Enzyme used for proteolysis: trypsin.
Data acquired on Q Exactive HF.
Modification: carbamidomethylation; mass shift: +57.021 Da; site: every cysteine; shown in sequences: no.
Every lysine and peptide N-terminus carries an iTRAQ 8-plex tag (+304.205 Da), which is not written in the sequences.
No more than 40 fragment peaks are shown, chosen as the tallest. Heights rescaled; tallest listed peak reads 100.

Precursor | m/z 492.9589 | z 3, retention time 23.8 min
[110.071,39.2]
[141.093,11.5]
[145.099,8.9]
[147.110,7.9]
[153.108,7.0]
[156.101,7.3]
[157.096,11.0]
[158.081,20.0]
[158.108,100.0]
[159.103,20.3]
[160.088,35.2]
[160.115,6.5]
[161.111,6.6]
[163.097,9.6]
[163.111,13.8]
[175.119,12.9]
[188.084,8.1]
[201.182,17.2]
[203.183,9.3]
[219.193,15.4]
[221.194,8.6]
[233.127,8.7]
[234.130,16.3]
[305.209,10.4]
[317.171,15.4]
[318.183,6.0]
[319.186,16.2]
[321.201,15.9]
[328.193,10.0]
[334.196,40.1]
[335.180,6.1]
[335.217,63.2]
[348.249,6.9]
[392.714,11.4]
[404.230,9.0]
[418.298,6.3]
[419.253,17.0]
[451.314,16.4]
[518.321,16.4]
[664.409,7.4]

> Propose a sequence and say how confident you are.
NVHELEK
Match confidence: very high

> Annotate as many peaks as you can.
110.071 (imm. H) | 419.253 (b_1) | 518.321 (b_2) | 451.314 (y_1) | 319.186 (b_3-H2O(2+)) | 392.714 (b_4(2+)) | 305.209 (intact tag) | 328.193 (b_3(2+))